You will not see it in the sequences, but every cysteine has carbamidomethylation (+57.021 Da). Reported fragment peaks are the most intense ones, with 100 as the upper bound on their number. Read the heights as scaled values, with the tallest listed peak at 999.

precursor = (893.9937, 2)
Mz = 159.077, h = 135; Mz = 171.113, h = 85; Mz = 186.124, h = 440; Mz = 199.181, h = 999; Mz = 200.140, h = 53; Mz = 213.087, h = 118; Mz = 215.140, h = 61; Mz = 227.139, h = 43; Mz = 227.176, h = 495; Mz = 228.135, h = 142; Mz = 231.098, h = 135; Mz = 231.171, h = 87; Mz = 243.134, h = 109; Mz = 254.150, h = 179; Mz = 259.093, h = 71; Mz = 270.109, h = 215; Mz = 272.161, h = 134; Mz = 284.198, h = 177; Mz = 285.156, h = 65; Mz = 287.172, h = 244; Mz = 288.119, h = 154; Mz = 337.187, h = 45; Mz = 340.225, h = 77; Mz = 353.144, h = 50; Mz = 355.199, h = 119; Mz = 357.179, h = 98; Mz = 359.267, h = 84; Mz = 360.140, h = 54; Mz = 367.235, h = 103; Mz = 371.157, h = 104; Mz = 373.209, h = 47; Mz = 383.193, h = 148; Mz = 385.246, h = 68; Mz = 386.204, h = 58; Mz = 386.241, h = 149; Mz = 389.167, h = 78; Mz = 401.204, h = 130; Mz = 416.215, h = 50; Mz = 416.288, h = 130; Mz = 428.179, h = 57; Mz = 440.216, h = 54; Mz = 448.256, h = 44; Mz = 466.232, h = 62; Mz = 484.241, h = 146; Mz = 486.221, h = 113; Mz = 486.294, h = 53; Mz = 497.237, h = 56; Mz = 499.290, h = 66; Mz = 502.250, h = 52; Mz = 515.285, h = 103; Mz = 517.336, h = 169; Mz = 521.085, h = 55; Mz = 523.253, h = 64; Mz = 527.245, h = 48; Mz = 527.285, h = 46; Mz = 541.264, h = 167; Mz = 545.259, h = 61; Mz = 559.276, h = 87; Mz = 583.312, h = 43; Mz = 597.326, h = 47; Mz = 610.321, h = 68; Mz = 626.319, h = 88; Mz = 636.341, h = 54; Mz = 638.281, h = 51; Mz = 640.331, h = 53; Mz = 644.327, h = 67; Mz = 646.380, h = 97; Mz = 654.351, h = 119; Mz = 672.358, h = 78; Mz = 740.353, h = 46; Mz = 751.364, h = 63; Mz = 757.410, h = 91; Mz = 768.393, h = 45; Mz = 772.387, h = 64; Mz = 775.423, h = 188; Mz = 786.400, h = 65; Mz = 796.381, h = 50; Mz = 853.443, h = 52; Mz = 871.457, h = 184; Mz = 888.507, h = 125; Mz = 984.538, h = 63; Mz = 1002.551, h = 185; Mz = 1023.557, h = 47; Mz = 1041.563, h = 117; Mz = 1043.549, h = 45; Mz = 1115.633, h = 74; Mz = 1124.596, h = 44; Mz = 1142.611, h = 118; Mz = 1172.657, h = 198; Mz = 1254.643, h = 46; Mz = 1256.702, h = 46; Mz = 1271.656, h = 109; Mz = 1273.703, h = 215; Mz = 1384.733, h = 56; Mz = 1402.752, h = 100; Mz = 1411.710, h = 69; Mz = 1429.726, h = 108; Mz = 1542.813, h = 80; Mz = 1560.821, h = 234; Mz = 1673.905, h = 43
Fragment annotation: 231.171 is y2 | 359.267 is y3 | 416.288 is y4 | 517.336 is y5 | 646.380 is y6 | 775.423 is y7 | 888.507 is y8 | 1002.551 is y9 | 1115.633 is y10 | 1172.657 is y11 | 1273.703 is y12 | 1402.752 is y13 | 1560.821 is y15 | 1673.905 is y16 | 227.176 is b2 | 284.198 is b3 | 385.246 is b4 | 672.358 is b7 | 757.410 is y7-18 | 984.538 is y9-18 | 1384.733 is y13-18 | 1542.813 is y15-18 | 367.235 is b4-18 | 597.326 is b6-18 | 654.351 is b7-18 | 1124.596 is b11-17 | 1411.710 is b14-17 | 199.181 is a2 | 159.077 is int. GT | 171.113 is int. LG | 186.124 is int. GK | 200.140 is int. IN-28 | 213.087 is int. TE-18 | 215.140 is int. LE-28 | 228.135 is int. IN | 231.098 is int. TE | 243.134 is int. LE | 254.150 is int. LGT-18 | 259.093 is int. EE | 270.109 is int. GTE-18 | 272.161 is int. LGT | 285.156 is int. GIN | 287.172 is int. TGK | 288.119 is int. GTE | 357.179 is int. NLE | 360.140 is int. EET | 386.204 is int. TGIN | 386.241 is int. TGKV | 389.167 is int. GTET | 401.204 is int. LGTE | 416.215 is int. ETGK | 486.221 is int. NLEE
Assignment: ILGTETGINLEETGKVL (almost certain)
Modifications: none; Chemical formula: C78H135N19O28; Theoretical neutral mass: 1785.9724 Da; Share of listed intensity explained: 68%; Cleavages seen: 15 of 16; From protein: ATP synthase subunit alpha, mitochondrial (atp-1, Q9XXK1); Observed mass: 1785.973 Da; Order not fixed by the main ion series: V16-L17

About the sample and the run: Origin (species): Caenorhabditis elegans. Conditions of this sample: strain: syp-4::ha(ie29); gfp::cosa-1(meIs8); genotype: HA-tagged SYP-4, GFP-tagged COSA-1; material: meiotic nuclei from germline; time: young adult (48 hours after L1); medium: peptone-enriched nematode growth medium with E. coli OP50; treatment: bait: anti-HA antibody (SYP-4::HA); extract: anti-HA immunoprecipitation, in-gel digestion. Proteolysis: chymotrypsin.